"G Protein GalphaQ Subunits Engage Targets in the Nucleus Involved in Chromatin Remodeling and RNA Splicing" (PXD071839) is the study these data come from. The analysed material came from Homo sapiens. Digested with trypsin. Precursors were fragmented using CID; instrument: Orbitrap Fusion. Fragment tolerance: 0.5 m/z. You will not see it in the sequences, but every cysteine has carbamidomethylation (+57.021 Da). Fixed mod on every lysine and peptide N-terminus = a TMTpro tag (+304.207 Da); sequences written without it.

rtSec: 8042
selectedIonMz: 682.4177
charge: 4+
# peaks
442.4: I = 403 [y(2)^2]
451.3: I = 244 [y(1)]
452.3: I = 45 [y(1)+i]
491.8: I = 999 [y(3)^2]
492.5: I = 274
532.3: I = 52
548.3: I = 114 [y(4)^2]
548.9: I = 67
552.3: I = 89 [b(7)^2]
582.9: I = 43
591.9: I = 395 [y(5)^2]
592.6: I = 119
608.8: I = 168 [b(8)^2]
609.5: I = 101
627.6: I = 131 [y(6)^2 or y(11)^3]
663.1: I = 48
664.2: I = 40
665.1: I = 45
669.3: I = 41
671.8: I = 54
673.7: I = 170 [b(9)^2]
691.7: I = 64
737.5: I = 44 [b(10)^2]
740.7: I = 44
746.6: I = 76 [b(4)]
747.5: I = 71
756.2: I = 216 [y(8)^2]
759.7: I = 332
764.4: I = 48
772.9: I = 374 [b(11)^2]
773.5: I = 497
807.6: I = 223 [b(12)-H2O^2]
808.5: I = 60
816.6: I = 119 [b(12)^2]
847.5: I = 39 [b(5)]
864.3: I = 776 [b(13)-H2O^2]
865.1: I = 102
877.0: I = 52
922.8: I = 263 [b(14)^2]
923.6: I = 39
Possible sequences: {"ITNLTQQLEQASIVKK": "99%"}
Elemental formula: C103[13C]21H215N25[15N]6O35; Precursor error: -3.9 ppm; Share of listed intensity explained: 69%; Cleavages seen: 11 of 15; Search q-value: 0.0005; Protein: Desmoplakin (DSP, P15924); Protein positions: 1612-1627; Precursor neutral mass: 2725.642 Da